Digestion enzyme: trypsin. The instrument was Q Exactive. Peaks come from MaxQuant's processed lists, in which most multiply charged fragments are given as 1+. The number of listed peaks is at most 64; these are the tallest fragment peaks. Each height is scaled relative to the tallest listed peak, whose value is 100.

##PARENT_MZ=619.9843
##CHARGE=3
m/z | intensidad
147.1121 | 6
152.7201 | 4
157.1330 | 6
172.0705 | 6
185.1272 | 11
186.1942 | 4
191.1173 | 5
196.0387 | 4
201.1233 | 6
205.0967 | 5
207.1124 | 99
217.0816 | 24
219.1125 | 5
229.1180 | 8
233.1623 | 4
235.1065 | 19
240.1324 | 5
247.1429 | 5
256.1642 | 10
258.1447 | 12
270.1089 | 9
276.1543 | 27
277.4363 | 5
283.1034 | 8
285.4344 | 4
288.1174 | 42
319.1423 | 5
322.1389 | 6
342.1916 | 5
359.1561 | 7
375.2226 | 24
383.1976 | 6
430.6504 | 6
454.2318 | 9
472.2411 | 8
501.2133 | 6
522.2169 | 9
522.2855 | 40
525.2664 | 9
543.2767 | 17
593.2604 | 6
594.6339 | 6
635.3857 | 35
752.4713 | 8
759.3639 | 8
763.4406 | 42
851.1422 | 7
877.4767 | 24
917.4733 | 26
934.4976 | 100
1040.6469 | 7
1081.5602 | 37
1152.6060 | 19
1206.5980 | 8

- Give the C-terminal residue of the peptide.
  K = lysine.

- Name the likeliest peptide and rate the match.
  * AYSEALAAFGNGALFVEK | 0.99

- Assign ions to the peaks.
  {"y1": 147.1121, "internal AL-CO": 157.1330, "internal GN": 172.0705, "internal AL": 185.1272, "internal AF-CO": 191.1173, "internal VE-CO": 201.1233, "internal FG": 205.0967, "a2": 207.1124, "internal SE": 217.0816, "internal AF": 219.1125, "internal VE": 229.1180, "b2": 235.1065, "internal FV": 247.1429, "internal ALA": 256.1642, "y2-H2O": 258.1447, "internal SEA-H2O": 270.1089, "y2": 276.1543, "internal SEA": 288.1174, "b3": 322.1389, "y3": 375.2226, "b5": 522.2169, "y4": 522.2855, "b8-H2O": 759.3639, "y7": 763.4406, "y8": 877.4767, "y9-NH3": 917.4733, "y9": 934.4976, "y10": 1081.5602, "y11": 1152.6060, "y12-NH3": 1206.5980}